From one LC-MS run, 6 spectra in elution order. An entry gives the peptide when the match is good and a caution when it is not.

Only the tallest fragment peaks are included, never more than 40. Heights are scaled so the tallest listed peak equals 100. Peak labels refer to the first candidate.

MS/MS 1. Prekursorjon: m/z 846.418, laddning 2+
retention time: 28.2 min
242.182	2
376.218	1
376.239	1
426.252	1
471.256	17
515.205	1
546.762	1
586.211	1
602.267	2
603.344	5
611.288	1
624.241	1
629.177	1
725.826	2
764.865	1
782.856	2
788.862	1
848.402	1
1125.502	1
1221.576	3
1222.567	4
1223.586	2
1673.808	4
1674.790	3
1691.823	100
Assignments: y4 376.218; y6 603.344; y12 1221.576; y12²⁺ 611.288; y14²⁺ 725.826; b2 242.182; b4 471.256; b11²⁺ 602.267; y8-NH3 848.402; parent 1691.823
Assignment: KLNDPSGDFDNLGATK (very likely, 90%)
PTMs: none | Elemental formula: C72H114N20O27 | Cleavages seen: 5 of 15 | Species: Caulobacter vibrioides | Precursor neutral mass: 1690.821 Da

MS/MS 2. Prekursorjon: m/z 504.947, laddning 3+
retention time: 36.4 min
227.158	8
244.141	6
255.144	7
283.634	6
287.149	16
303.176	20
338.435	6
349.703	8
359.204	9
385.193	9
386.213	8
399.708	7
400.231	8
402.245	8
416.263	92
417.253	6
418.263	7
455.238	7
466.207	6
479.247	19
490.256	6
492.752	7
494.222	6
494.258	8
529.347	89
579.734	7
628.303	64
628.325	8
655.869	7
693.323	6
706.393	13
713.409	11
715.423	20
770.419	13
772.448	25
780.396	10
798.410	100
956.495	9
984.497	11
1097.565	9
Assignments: y2 303.176; y3 416.263; y4 529.347; y5 715.423; y6 772.448; y11²⁺ 655.869; y12²⁺ 706.393; b3 359.204; b6 628.303; b8 798.410; b8²⁺ 399.708; b9 984.497; b9²⁺ 492.752; b10 1097.565; y5-NH3²⁺ 349.703; b8-H2O 780.396; a8 770.419; a9 956.495
Assignment: TTRPGDLGWIIQR (near certain, 99%)
PTMs: none | Elemental formula: C67H109N21O19 | Cleavages seen: 9 of 12 | Species: Caulobacter vibrioides | Precursor neutral mass: 1511.819 Da

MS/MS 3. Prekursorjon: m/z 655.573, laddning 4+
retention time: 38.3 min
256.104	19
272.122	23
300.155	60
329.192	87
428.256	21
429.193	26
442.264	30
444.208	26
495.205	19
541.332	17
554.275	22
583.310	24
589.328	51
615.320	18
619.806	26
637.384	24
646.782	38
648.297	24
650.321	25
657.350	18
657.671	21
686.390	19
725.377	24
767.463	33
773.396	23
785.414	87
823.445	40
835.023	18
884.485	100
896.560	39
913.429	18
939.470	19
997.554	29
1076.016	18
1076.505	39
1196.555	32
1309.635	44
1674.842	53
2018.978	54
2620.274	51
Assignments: y5 589.328; y7 823.445; y13²⁺ 773.396; y14 1674.842; y18 2018.978; b3 300.155; int AEA 272.122
Assignment: VAEAVMAAMAEPHIYPDPHSDVLR (very likely, 90%)
PTMs: none | Elemental formula: C115H179N31O35S2 | Cleavages seen: 6 of 23 | Species: Caulobacter vibrioides | Precursor neutral mass: 2618.263 Da

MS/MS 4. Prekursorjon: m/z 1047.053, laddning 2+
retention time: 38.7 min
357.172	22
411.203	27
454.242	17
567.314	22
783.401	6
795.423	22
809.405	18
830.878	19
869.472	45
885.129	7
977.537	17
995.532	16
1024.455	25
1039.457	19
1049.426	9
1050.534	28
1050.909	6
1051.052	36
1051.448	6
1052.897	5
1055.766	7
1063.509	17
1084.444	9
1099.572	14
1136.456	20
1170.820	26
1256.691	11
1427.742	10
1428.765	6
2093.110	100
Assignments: b4 357.172; b6 567.314; b8 795.423; b10 995.532; b14 1427.742; b10-H2O 977.537; parent 2093.110
Assignment: AGDIPLVETVYPATHGLPSR (very likely, 90%)
PTMs: none | Elemental formula: C94H149N25O29 | Cleavages seen: 5 of 19 | Species: Caulobacter vibrioides | Precursor neutral mass: 2092.091 Da

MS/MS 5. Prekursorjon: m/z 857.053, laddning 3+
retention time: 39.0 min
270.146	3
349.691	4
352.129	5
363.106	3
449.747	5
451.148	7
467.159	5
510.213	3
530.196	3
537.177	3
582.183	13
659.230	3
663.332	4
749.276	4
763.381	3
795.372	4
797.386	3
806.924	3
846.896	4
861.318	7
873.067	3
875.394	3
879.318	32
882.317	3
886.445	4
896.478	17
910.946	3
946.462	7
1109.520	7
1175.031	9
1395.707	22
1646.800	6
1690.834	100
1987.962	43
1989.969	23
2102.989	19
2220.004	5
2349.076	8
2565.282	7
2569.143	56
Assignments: y6²⁺ 349.691; y8 896.478; y12 1395.707; y14²⁺ 797.386; y15 1690.834; y18 1987.962; y19 2102.989; y20²⁺ 1109.520; y21 2349.076; y21²⁺ 1175.031; b3 352.129; b4 467.159; b5 582.183; b8 879.318; b8-H2O 861.318; parent 2569.143
Assignment: GYMDDPAEPPTPDTWPTPFHAAR (very likely, 90%)
PTMs: none | Elemental formula: C116H161N29O36S | Cleavages seen: 9 of 22 | Species: Caulobacter vibrioides | Precursor neutral mass: 2568.137 Da

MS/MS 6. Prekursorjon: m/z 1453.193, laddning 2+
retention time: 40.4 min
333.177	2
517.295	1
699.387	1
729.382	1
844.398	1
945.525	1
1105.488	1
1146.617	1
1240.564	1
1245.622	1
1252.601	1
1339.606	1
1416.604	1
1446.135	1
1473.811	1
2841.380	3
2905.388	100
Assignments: y3 333.177; y5 517.295; y7 729.382; y8 844.398; parent 2905.388
Assignment: GAALGGVTAVFEM[+15.9949]PNTEPTTTDPDALADK (toss-up, 60%)
Precursor neutral mass: 2904.371 Da

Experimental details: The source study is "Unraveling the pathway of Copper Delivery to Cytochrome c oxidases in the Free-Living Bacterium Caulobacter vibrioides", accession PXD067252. Species of origin: Caulobacter vibrioides NA1000. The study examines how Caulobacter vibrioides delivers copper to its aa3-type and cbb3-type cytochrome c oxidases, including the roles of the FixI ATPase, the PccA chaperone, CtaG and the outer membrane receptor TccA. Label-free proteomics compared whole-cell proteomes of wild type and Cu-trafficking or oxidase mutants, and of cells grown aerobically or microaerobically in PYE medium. Recorded for this sample: strain: NA1000; material: whole cells. Proteins were proteolysed with trypsin. The instrument used was timsTOF Pro.